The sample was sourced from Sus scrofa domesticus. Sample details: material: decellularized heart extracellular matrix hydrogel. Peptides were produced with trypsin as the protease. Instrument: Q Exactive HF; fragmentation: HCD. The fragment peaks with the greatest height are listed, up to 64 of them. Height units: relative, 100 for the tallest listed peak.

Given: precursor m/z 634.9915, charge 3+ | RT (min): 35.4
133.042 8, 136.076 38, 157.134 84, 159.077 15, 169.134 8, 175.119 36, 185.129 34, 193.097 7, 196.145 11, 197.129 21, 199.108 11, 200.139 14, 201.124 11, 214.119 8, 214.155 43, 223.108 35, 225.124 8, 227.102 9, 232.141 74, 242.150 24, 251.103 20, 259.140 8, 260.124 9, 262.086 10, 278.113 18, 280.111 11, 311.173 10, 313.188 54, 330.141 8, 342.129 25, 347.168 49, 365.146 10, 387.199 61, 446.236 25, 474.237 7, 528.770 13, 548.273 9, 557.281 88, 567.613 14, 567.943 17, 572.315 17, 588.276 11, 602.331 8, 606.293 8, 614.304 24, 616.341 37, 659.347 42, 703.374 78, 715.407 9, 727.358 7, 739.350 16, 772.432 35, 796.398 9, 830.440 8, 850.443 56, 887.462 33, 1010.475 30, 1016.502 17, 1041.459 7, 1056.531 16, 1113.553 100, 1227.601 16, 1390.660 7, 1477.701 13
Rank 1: AIQISYNPEDLSK(+57.02)PDR
Certainty: 75%
Precursor neutral mass: 1901.953 Da
Fragment assignments:
1113.55	y9
557.28	y9 2+
157.13	a2
387.20	y3
313.19	b3
214.16	int. IQ-CO
659.35	y5
136.08	immonium Y
175.12	y1
223.11	int. SY-CO
772.43	y6
185.13	b2
887.46	b8
342.13	int. PED
242.15	int. IQ
614.30	y10 2+
251.10	int. SY
278.11	int. YN
572.32	y4
1016.50	b9
739.35	y12 2+
1227.60	y10
1477.70	y12
199.11	int. PE-CO
201.12	int. IS
365.15	int. SYN
227.10	int. PE
548.27	y9-H2O 2+
727.36	int. PEDLSK(+57.02)
1390.66	y11